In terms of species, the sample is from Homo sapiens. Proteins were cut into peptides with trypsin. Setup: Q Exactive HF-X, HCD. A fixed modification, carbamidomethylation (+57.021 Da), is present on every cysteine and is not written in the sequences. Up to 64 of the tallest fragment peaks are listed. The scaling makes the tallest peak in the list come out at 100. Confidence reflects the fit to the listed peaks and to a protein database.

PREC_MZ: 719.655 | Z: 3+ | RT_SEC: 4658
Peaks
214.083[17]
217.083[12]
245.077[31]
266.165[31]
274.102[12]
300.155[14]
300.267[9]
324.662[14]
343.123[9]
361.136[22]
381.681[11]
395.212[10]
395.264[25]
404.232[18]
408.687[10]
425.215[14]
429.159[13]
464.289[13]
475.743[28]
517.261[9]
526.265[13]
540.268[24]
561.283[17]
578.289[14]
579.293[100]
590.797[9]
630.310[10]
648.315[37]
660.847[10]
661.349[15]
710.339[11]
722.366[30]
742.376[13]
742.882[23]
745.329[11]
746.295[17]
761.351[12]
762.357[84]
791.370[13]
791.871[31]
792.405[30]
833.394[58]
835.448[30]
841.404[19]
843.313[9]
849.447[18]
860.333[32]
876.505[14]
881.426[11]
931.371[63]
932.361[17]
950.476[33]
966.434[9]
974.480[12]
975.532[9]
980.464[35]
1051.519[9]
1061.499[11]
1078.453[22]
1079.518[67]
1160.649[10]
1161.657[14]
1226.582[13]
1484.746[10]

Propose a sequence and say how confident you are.
TPFK(+4)DEIDEFANS(ph)PSEDK(+4) 0.98

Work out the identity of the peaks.
- 217.083: int. SE
- 245.077: int. DE
- 266.165: y2
- 324.662: y6-H3PO4²⁺
- 381.681: y7-H3PO4²⁺
- 395.212: y3
- 429.159: int. PSED
- 475.743: b8²⁺
- 540.268: b9²⁺
- 561.283: y5-H2O
- 579.293: y5
- 648.315: y6-H3PO4
- 722.366: b6
- 746.295: y6
- 762.357: y7-H3PO4
- 833.394: y8-H3PO4
- 835.448: b7
- 843.313: y7-NH3
- 860.333: y7
- 931.371: y8
- 950.476: b8
- 980.464: y9-H3PO4
- 1051.519: a9
- 1061.499: b9-H2O
- 1079.518: b9
- 1226.582: b10

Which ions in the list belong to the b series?
b6, b7, b8, b9 and b10.